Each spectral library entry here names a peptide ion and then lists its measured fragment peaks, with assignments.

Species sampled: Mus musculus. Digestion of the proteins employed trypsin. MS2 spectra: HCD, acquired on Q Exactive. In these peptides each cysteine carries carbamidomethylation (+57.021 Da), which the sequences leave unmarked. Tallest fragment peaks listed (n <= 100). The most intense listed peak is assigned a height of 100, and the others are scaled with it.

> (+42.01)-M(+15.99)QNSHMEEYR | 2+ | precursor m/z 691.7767
peak(96.263, 6)
peak(98.060, 11)
peak(99.487, 6)
peak(101.071, 10) "imm. Q"
peak(101.718, 4)
peak(107.136, 6)
peak(110.071, 5) "imm. H"
peak(126.054, 7)
peak(138.054, 21)
peak(168.066, 5)
peak(175.118, 21) "y1"
peak(179.651, 6)
peak(190.052, 9) "b1"
peak(193.849, 6)
peak(205.092, 100)
peak(205.104, 17)
peak(229.128, 5)
peak(291.419, 5)
peak(302.881, 19)
peak(309.967, 6)
peak(330.108, 7)
peak(338.182, 21) "y2"
peak(392.873, 6)
peak(410.820, 5)
peak(410.863, 6)
peak(410.906, 8)
peak(410.935, 8)
peak(415.809, 6)
peak(431.709, 6)
peak(467.224, 7) "y3"
peak(470.686, 5)
peak(533.226, 6) "y8²⁺"
peak(548.693, 5)
peak(588.743, 10) "y9-NH3²⁺"
peak(596.267, 10) "y4"
peak(636.937, 7)
peak(643.636, 5)
peak(646.007, 5)
peak(651.263, 9)
peak(659.777, 26) "prec-CH4SO²⁺"
peak(727.302, 13) "y5"
peak(864.366, 12) "y6"
peak(893.373, 13)
peak(951.396, 7) "y7"
peak(1006.457, 12)
peak(1057.438, 5)
peak(1065.442, 7) "y8"
peak(1306.521, 7)
Assignment confidence: 99%